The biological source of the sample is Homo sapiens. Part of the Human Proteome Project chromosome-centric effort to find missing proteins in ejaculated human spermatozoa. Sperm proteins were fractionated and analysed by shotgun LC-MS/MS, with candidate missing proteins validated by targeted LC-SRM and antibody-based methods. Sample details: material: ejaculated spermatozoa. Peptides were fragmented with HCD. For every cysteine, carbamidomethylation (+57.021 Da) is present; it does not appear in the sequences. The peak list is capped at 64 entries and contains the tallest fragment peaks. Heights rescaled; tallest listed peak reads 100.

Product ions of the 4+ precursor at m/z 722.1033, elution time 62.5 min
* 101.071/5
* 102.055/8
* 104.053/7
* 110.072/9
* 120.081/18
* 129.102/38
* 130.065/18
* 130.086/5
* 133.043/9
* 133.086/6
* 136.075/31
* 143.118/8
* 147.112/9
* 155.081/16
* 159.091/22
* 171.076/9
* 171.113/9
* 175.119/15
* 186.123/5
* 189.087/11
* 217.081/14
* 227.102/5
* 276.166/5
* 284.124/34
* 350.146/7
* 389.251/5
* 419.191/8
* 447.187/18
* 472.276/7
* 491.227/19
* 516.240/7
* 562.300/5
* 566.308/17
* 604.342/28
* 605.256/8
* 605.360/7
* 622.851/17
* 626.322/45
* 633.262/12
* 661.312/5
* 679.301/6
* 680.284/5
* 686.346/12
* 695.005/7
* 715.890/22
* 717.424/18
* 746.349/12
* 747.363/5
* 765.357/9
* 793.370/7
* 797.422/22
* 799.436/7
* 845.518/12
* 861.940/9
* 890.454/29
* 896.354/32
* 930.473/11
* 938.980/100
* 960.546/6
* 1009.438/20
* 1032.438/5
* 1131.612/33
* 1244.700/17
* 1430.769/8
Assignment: TDGKNYCGLPGEYWLGNDKISQLTR, probability 99%
Precursor error: +0.9 ppm
Ion assignments:
* 101.071/5 imm(Q)
* 102.055/8 imm(E)
* 104.053/7 unknown
* 110.072/9 unknown
* 120.081/18 unknown
* 129.102/38 unknown
* 130.065/18 unknown
* 130.086/5 unknown
* 133.043/9 imm(C(cam))
* 133.086/6 unknown
* 136.075/31 imm(Y)
* 143.118/8 int(GL-28)
* 147.112/9 unknown
* 155.081/16 int(PG)
* 159.091/22 imm(W)
* 171.076/9 unknown
* 171.113/9 int(GL)
* 175.119/15 y1
* 186.123/5 y3-18^2+
* 189.087/11 a2
* 217.081/14 b2
* 227.102/5 unknown
* 276.166/5 y2
* 284.124/34 int(PGE)
* 350.146/7 unknown
* 389.251/5 y3
* 419.191/8 unknown
* 447.187/18 int(PGEY)
* 472.276/7 unknown
* 491.227/19 unknown
* 516.240/7 b5
* 562.300/5 unknown
* 566.308/17 y10^2+
* 604.342/28 y5
* 605.256/8 unknown
* 605.360/7 unknown
* 622.851/17 y11^2+
* 626.322/45 y16^3+
* 633.262/12 int(PGEYW)
* 661.312/5 unknown
* 679.301/6 b6
* 680.284/5 unknown
* 686.346/12 unknown
* 695.005/7 unknown
* 715.890/22 y12^2+
* 717.424/18 y6
* 746.349/12 int(PGEYWL)
* 747.363/5 unknown
* 765.357/9 unknown
* 793.370/7 unknown
* 797.422/22 y13^2+
* 799.436/7 unknown
* 845.518/12 y7
* 861.940/9 y14^2+
* 890.454/29 y15^2+
* 896.354/32 b8
* 930.473/11 y16-17^2+
* 938.980/100 y16^2+
* 960.546/6 y8
* 1009.438/20 b9
* 1032.438/5 unknown
* 1131.612/33 y10
* 1244.700/17 y11
* 1430.769/8 y12